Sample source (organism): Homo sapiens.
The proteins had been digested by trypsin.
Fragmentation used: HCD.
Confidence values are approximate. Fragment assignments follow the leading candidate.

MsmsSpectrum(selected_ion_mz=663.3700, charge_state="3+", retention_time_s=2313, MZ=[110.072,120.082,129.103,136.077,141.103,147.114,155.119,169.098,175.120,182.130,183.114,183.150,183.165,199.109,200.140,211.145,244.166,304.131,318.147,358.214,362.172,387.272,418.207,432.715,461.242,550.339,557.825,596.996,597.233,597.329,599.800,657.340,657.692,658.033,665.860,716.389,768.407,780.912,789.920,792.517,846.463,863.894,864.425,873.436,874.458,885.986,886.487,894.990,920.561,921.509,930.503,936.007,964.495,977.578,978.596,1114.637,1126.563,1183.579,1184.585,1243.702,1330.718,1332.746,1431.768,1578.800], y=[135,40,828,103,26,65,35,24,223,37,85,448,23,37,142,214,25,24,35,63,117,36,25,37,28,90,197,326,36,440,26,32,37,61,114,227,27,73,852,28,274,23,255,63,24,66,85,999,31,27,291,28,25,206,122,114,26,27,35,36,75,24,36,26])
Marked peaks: 175.12 -> y1 +R, 387.27 -> y3 +LV, 550.34 -> y4 +Y, 920.56 -> y7 +EKL, 977.58 -> y8 +G, 1114.64 -> y9 +H, 557.83 -> y9++, 1243.70 -> y10 +E, 1330.72 -> y11 +S, 665.86 -> y11++, 1431.77 -> y12 +T, 716.39 -> y12++, 789.92 -> y13++ +F, 846.46 -> y14++ +I, 894.99 -> y15++ +P, 597.00 -> y15+++, 930.50 -> y16++ +A, 200.14 -> b2 +KA, 874.46 -> b8, 657.34 -> y11-NH3++, 780.91 -> y13-H2O++, 885.99 -> y15-H2O++, 886.49 -> y15-NH3++, 921.51 -> y16-H2O++, 182.13 -> b2-H2O, 183.11 -> b2-NH3, 657.69 -> precursor-NH3+++, 141.10 -> int AP-CO, 169.10 -> int AP, 183.15 -> int PI-CO, 211.15 -> int PI, 358.21 -> int PIF, 110.07 -> imm H, 120.08 -> imm F, 136.08 -> imm Y, 597.33 -> y15+++ isotope, 658.03 -> precursor-NH3+++ isotope
Likeliest peptide: KAPIFTSEHGEKLYLVR (prob. 0.99)
Modified residues: none
Elemental formula: C92H146N24O25
Monoisotopic mass: 1987.0891 Da
Precursor error: -0.5 ppm